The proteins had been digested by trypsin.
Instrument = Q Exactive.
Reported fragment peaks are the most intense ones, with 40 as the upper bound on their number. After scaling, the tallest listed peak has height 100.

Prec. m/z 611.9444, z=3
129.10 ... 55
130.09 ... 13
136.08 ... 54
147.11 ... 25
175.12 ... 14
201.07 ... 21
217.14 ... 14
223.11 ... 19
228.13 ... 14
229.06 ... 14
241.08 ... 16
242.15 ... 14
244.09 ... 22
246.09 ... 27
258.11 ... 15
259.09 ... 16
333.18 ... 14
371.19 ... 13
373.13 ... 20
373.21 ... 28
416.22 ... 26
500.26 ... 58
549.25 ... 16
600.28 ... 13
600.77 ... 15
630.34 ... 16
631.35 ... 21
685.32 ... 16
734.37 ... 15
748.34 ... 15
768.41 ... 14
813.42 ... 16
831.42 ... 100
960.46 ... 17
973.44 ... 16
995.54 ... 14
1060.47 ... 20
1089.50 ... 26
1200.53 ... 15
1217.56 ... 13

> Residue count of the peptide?
The peptide has 16 residues.

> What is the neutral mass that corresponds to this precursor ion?
Take the m/z, subtract 1.00728, multiply what remains by 3, and you get 1832.811 Da.

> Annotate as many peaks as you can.
147.11,y1 +K
333.18,y3 +GE
549.25,y5 +SE
734.37,y7 +GK
831.42,y8 +P
416.22,y8^2
960.46,y9 +E
1089.50,y10 +E
1217.56,y11 +Q
246.09,b2 +MN
129.10,y1-18
130.09,y1-17
1200.53,y11-17
600.28,y11-18^2
600.77,y11-17^2
229.06,b2-17
241.08,internal-EE-18
242.15,internal-IQ
244.09,internal-NE
258.11,internal-QE
259.09,internal-EE
371.19,internal-EIQ
373.13,internal-NEE

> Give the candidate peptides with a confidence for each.
MNEEIQEEPGKSEGEK 0.99